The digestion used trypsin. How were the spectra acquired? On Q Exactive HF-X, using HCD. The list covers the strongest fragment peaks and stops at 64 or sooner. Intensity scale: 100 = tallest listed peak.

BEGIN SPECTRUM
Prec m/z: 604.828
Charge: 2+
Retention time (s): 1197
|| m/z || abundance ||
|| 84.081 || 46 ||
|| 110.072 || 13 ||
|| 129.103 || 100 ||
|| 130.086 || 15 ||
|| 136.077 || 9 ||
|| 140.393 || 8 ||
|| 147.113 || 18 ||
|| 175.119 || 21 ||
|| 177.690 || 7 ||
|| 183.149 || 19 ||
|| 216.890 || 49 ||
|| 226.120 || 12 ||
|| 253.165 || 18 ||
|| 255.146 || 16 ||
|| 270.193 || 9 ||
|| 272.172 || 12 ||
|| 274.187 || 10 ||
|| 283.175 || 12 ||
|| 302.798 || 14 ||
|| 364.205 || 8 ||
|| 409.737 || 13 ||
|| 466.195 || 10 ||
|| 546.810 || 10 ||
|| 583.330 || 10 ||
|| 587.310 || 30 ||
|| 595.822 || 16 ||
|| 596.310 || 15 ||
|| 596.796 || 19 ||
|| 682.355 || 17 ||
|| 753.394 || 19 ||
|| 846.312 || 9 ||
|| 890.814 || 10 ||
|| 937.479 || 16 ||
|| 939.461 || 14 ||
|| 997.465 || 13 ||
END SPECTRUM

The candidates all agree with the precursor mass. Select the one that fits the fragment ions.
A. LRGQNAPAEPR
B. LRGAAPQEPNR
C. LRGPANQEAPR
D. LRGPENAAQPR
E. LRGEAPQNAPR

Selected: E, LRGEAPQNAPR. Matches (b and y ions) = 5 for A, 3 for B, 5 for C, 5 for D and 7 for E.

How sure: secure
Ions assigned:
175.12 y1
253.17 b2-NH3
255.15 y2-NH3
270.19 b2
272.17 y2
595.82 parent-H2O²⁺
596.31 parent-NH3²⁺
682.36 y6
753.39 y7
937.48 b9
939.46 y9